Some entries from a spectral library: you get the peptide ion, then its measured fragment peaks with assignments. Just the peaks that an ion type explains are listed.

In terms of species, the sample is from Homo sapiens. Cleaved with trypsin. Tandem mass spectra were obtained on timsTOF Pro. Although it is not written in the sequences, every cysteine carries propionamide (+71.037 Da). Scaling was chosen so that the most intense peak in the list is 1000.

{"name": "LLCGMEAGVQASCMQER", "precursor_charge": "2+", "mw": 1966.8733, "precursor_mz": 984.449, "data": [[401.218, 46, "b3"], [492.157, 117, "int. CGME"], [563.259, 52, "y4"], [589.285, 60, "b5"], [690.333, 50, "a6"], [718.325, 126, "b6"], [719.288, 68, "y5-H2O"], [737.302, 204, "y5"], [789.355, 72, "b7"], [824.342, 214, "y6"], [846.387, 88, "b8"], [862.363, 43, "y15-H2O 2+"], [895.379, 129, "y7"], [945.451, 141, "b9"], [1023.432, 74, "y8"], [1122.507, 65, "y9"], [1144.548, 58, "b11"], [1179.524, 174, "y10"], [1250.550, 214, "y11"], [1741.716, 286, "y15"], [1967.870, 1000, "parent"]]}
Certainty: almost certain

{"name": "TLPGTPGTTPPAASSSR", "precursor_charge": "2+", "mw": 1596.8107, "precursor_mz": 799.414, "data": [[256.131, 84, "int. PGT"], [442.268, 20, "a5"], [452.249, 23, "b5-H2O"], [470.265, 25, "b5"], [507.249, 19, "y5"], [675.343, 26, "y7"], [683.339, 79, "y15-H2O 2+"], [707.368, 16, "b8-H2O"], [772.396, 197, "y8"], [826.428, 26, "b9"], [873.444, 44, "y9"], [974.488, 22, "y10"], [1031.503, 20, "y11"], [1110.558, 41, "y12-H2O"], [1128.564, 506, "y12"], [1211.611, 63, "y13-H2O"], [1229.610, 45, "y13"], [1366.682, 107, "y15-NH3"], [1383.688, 1000, "y15"]]}
Certainty: almost certain

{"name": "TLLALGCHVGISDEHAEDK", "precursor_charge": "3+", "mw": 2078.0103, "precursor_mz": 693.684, "data": [[462.213, 156, "y4"], [494.329, 85, "b5-H2O"], [668.812, 92, "y12 2+"], [930.385, 637, "y8"], [1100.473, 180, "y10"], [1199.546, 182, "y11"], [1336.600, 91, "y12"], [1567.688, 273, "y14"], [1680.753, 524, "y15"], [1751.796, 847, "y16"], [1864.876, 1000, "y17"]]}
Certainty: almost certain

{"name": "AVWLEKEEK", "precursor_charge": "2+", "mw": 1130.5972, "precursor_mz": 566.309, "data": [[258.142, 37, "y2-H2O"], [276.154, 42, "y2"], [387.185, 98, "y3-H2O"], [500.275, 135, "int. LEKE"], [516.233, 83, "int. EKEE"], [530.791, 49, "y8 2+"], [533.293, 253, "y4"], [644.319, 73, "y5-H2O"], [662.335, 542, "y5"], [775.419, 687, "y6"], [943.478, 58, "y7-H2O"], [944.475, 152, "y7-NH3"], [961.501, 1000, "y7"]]}
Certainty: almost certain